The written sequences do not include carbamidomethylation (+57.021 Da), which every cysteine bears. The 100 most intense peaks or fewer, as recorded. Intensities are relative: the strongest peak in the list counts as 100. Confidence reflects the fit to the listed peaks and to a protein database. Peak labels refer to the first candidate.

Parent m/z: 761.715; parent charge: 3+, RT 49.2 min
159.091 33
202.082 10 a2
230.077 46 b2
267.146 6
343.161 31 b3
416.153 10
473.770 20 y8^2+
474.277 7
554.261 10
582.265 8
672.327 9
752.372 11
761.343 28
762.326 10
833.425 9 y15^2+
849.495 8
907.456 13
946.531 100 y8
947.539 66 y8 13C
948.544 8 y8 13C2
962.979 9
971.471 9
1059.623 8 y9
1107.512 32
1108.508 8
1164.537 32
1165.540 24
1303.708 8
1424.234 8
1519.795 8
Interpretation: NDLQFFESGDALPGFEQLKK
Confidence: 0.90
Intensity explained: 51%; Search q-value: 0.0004; From protein: Poly [ADP-ribose] polymerase (NEZAVI_LOCUS1035, A0A9P0E3Y9); Position in protein: 174-193; Organism: Nezara viridula; Precursor neutral mass: 2282.123 Da

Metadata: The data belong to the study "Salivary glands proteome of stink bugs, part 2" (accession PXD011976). Organism: Nezara viridula. Sample conditions: material: salivary glands; sex and stage: mature female; extract: soluble protein extract, trypsin digest. The protease used was trypsin. Instrument used: Q Exactive Plus.